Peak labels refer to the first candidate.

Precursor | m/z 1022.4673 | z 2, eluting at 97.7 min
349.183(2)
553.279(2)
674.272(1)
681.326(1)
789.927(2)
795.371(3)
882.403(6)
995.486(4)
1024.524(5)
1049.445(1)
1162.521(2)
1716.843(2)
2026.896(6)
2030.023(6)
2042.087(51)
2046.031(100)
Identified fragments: 349.18: y3 | 553.28: y5 | 681.33: y6 | 795.37: y7 | 882.40: y8 | 995.49: y9 | 1049.45: b9 | 1162.52: b10 | 674.27: b6-H2O
Top hit: VSENDFEDLLSNQGFSSR, probability 90%
Molecular formula: C86H130N24O34
Calculated monoisotopic mass: 2042.9181 Da
Matched intensity: 11%
Bonds covered: 6 of 17
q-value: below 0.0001
Observed mass: 2042.920 Da
Residues the ladder does not order: V1-L9, G14-F15, S16-R18

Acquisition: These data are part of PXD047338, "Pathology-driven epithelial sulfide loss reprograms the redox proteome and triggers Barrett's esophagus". Material from Homo sapiens was analysed. The sample: material: esophageal biopsy. The digestion used trypsin. The instrument in this experiment was timsTOF Pro 2.